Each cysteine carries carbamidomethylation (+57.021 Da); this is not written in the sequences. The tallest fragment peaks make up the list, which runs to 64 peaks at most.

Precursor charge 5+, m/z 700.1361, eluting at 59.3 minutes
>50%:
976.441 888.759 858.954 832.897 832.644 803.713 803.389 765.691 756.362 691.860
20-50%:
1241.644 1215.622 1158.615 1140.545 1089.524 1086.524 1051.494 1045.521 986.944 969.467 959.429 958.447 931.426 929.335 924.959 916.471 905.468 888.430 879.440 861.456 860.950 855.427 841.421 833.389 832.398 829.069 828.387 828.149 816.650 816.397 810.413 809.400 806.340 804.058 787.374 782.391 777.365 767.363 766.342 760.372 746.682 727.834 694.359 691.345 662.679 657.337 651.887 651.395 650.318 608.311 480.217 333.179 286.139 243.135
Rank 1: GIDFKEDGNILGHKLEYN(-17.03)YNSHNVYIM(+15.99)ADK
Chance of being right: 20%
Other possibilities: GIDFKEDGNILGHKLEYNYN(-17.03)SHNVYIM(+15.99)ADK, 20%; other, 60%
Observed mass: 3495.644 Da
Matched peaks (first sequence): b3 = 286.14; y3 = 333.18; y4 = 480.22; y18^3+ = 746.68; y6 = 756.36; y19^3+ = 765.69; b7-H2O = 787.37; y20^3+ = 803.39; y7 = 855.43; b9-NH3 = 959.43; y8 = 969.47; b9 = 976.44; y16^2+ = 986.94; b19-H2O^2+ = 1086.52; b10 = 1089.52

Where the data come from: Taxon: Homo sapiens. Conditions of this sample: strain: HEK293T; material: cells; genotype: overexpression of Flag-tagged human RIPK1; treatment: anti-Flag pull-down of Flag-RIPK1; extract: anti-Flag immunoprecipitate, in-gel tryptic digest. enzyme=trypsin. MS2 spectra: HCD, acquired on Orbitrap Fusion.